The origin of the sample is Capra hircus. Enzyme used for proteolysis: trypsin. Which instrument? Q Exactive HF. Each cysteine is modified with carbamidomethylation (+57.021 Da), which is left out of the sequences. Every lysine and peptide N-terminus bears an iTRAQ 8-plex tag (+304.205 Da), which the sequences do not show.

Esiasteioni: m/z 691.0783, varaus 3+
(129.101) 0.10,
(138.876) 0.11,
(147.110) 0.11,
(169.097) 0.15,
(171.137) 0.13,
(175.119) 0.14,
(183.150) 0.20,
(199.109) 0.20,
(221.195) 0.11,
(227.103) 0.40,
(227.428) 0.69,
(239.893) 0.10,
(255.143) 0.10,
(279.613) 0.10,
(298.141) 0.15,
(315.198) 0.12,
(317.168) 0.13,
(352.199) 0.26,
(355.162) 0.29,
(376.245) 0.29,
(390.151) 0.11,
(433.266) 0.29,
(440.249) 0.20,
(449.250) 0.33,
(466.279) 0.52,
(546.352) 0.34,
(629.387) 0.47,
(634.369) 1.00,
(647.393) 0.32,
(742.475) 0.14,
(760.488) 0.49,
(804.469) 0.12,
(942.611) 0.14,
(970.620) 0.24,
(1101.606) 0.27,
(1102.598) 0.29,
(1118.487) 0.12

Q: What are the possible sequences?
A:
1. AGLTLPLPEAGLPAPPPR (0.99)

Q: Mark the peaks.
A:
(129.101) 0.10 [?],
(138.876) 0.11 [?],
(147.110) 0.11 [?],
(169.097) 0.15 [int(PA)],
(171.137) 0.13 [?],
(175.119) 0.14 [y1],
(183.150) 0.20 [?],
(199.109) 0.20 [int(PE-CO)],
(221.195) 0.11 [?],
(227.103) 0.40 [int(PE)],
(227.428) 0.69 [?],
(239.893) 0.10 [?],
(255.143) 0.10 [y2-NH3],
(279.613) 0.10 [?],
(298.141) 0.15 [int(PEA)],
(315.198) 0.12 [?],
(317.168) 0.13 [?],
(352.199) 0.26 [y3-NH3],
(355.162) 0.29 [int(PEAG)],
(376.245) 0.29 [b1],
(390.151) 0.11 [?],
(433.266) 0.29 [b2],
(440.249) 0.20 [?],
(449.250) 0.33 [y4-NH3],
(466.279) 0.52 [y4],
(546.352) 0.34 [b3],
(629.387) 0.47 [b4-H2O],
(634.369) 1.00 [y6],
(647.393) 0.32 [b4],
(742.475) 0.14 [b5-H2O],
(760.488) 0.49 [b5],
(804.469) 0.12 [y8],
(942.611) 0.14 [?],
(970.620) 0.24 [b7],
(1101.606) 0.27 [y11],
(1102.598) 0.29 [?],
(1118.487) 0.12 [?]

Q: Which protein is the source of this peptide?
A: V-type proton ATPase subunit a (A0A8C2XZ78), residues 69 to 86 (shared; other genes: 2).